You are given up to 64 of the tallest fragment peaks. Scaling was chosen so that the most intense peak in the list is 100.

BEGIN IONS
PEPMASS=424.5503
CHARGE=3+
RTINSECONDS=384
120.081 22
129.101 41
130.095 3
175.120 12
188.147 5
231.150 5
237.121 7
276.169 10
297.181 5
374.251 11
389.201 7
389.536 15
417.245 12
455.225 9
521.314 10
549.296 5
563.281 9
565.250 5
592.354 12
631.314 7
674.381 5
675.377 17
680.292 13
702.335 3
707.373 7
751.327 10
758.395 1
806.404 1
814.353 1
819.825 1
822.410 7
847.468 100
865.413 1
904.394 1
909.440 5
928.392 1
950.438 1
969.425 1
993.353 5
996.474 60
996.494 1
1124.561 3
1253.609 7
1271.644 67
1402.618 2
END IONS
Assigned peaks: 175.120 is y1+ +R | 374.251 is y3+ +AK | 521.314 is y4+ +F | 592.354 is y5+ +A | 707.373 is y6+ +D | 822.410 is y7+ +D | 909.440 is y8+ +S | 455.225 is y8++ | 996.474 is y9+ +S | 1124.561 is y10+ +K | 276.169 is b2+ +FK | 680.292 is b6+ | 751.327 is b7+ +A | 969.425 is b9+ +FA | 120.081 is immonium F
Peptide: FKSSDDAFAKR (99%)
Modifications: none; Elemental formula: C56H86N16O18; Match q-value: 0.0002; Observed mass: 1270.629 Da

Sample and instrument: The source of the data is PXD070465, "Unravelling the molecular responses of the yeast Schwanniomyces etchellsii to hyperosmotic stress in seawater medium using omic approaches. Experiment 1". Sample conditions: organism: Schwanniomyces etchellsii; strain: CECT 11406; material: yeast cells. Enzyme used for proteolysis: trypsin. Data were collected on TripleTOF 6600+.